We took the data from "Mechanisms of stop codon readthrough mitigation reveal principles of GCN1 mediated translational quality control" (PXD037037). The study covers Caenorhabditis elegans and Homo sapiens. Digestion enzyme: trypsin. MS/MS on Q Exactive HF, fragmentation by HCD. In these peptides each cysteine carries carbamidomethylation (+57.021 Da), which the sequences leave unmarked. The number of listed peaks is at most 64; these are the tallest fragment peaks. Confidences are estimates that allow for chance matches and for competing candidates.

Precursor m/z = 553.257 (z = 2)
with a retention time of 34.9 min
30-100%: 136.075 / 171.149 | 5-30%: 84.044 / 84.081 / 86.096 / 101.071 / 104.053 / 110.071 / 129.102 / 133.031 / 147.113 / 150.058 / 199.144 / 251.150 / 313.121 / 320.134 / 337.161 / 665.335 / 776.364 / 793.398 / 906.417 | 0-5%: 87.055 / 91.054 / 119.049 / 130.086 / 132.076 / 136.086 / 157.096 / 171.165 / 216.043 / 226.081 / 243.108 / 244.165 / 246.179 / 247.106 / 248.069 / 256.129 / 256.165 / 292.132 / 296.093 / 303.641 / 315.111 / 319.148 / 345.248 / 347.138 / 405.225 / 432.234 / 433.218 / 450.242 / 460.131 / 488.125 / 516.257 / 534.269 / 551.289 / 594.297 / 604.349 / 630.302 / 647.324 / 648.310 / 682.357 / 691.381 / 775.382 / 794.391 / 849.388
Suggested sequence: QAHLTNQYM, 0.99
Chemical formula: C47H72N14O15S; Theoretical neutral mass: 1104.5022 Da; Share of listed intensity explained: 58%; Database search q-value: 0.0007; Peptide ends: one end was not made by the enzyme; Residues whose order the peaks leave open: Q1-A2
Ion assignments: 150.058 -> y1; 313.121 -> y2; 906.417 -> y7; 337.161 -> b3; 450.242 -> b4; 551.289 -> b5; 665.335 -> b6; 793.398 -> b7; 319.148 -> b3-H2O; 320.134 -> b3-NH3; 432.234 -> b4-H2O; 433.218 -> b4-NH3; 534.269 -> b5-NH3; 647.324 -> b6-H2O; 648.310 -> b6-NH3; 775.382 -> b7-H2O; 776.364 -> b7-NH3; 101.071 -> a1; 243.108 -> int. NQ; 251.150 -> int. HL; 84.044 -> Imm-Q-NH3; 86.096 -> Imm-L/I; 87.055 -> Imm-N; 104.053 -> Imm-M; 110.071 -> Imm-H; 136.075 -> Imm-Y